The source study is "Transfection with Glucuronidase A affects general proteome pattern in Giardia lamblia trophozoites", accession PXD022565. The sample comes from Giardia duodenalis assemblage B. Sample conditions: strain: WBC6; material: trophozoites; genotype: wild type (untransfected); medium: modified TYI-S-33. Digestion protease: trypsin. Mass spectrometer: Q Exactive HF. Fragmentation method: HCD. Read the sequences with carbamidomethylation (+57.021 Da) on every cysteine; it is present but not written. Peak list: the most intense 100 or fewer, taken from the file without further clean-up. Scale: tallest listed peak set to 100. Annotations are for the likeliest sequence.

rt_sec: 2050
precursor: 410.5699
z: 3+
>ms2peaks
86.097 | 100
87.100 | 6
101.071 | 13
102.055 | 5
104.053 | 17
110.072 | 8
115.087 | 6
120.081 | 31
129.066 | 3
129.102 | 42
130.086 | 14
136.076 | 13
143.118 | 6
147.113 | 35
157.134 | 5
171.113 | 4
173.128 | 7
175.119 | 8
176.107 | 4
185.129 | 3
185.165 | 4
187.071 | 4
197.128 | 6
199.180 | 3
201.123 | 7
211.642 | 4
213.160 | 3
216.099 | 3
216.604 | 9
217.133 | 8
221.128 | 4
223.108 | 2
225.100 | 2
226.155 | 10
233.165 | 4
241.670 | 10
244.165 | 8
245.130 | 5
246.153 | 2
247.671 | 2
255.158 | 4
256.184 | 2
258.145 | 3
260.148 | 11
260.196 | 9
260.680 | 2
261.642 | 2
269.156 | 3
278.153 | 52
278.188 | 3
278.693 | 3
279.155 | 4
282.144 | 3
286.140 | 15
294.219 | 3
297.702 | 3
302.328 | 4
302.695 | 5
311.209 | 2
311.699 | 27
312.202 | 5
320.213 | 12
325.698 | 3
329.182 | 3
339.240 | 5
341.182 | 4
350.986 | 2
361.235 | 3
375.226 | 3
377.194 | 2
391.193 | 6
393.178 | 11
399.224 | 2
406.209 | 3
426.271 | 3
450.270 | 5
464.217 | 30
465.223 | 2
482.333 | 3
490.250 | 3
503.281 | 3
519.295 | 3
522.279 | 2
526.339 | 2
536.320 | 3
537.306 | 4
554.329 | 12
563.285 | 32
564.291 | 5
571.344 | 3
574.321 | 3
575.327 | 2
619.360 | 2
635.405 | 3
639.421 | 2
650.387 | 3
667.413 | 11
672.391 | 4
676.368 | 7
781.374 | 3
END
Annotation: 147.11 [y(1)], 278.15 [y(2)], 393.18 [y(3)], 464.22 [y(4)], 563.29 [y(5)], 282.14 [y(5)++], 676.37 [y(6)], 226.16 [b(2)], 339.24 [b(3)], 426.27 [b(4)], 554.33 [b(5)], 667.41 [b(6)], 129.10 [y(1)-H2O], 130.09 [y(1)-NH3], 536.32 [b(5)-H2O], 537.31 [b(5)-NH3], 269.16 [b(5)-NH3++], 650.39 [b(6)-NH3], 325.70 [b(6)-NH3++], 639.42 [a(6)], 143.12 [int VA-CO], 171.11 [int VA], 173.13 [int LS-CO], 185.17 [int IV-CO], 187.07 [int AD], 201.12 [int LS], 213.16 [int IV], 216.10 [int SQ], 286.14 [int VAD], 329.18 [int LSQ], 399.22 [int IVAD], 86.10 [immonium L/I], 101.07 [immonium Q], 104.05 [immonium M], 87.10 [immonium L/I isotope], 279.16 [y(2) isotope], 465.22 [y(4) isotope], 564.29 [y(5) isotope]
Putative IDs:
* PKLSQIVADMK | 99%
Modifications: none
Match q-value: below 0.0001
Measured neutral mass: 1228.688 Da
Order not shown by the fragments: P1-K2